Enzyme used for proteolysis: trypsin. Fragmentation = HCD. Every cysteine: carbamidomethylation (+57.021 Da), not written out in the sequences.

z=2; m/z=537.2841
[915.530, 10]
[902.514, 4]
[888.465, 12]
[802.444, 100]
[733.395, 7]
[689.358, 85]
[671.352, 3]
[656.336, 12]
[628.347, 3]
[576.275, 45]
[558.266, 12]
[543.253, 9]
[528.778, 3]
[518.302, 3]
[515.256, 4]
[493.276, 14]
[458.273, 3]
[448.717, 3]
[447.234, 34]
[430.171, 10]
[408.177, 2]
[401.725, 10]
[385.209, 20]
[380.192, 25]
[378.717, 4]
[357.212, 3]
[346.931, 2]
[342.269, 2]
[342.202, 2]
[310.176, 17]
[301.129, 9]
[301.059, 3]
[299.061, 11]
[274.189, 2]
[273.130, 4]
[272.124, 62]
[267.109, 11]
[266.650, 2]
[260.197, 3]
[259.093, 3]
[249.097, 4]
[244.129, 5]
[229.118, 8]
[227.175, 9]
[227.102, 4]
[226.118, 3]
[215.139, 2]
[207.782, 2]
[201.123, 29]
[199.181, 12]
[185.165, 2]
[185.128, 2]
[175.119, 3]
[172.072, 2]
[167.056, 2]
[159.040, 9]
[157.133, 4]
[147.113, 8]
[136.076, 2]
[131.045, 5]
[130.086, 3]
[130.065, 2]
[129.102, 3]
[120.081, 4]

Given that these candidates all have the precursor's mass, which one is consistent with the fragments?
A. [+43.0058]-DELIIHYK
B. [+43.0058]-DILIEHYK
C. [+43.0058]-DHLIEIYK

Candidate B. For the b and y ions, the match counts are 6 for A, 12 for B and 5 for C.

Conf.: 99%
Peak annotations:
m/z 129.102: y1-H2O
m/z 130.086: y1-NH3
m/z 131.045: a1
m/z 136.076: Imm-Y
m/z 147.113: y1
m/z 159.040: b1
m/z 199.181: int IL-CO
m/z 227.175: int IL
m/z 244.129: a2
m/z 249.097: int EH-H2O
m/z 267.109: int EH
m/z 272.124: b2
m/z 301.129: int HY
m/z 310.176: y2
m/z 357.212: a3
m/z 380.192: int IEH
m/z 385.209: b3
m/z 401.725: y6 2+
m/z 430.171: int EHY
m/z 447.234: y3
m/z 458.273: y7 2+
m/z 493.276: int LIEH
m/z 543.253: int IEHY
m/z 558.266: y4-H2O
m/z 576.275: y4
m/z 671.352: y5-H2O
m/z 689.358: y5
m/z 802.444: y6
m/z 915.530: y7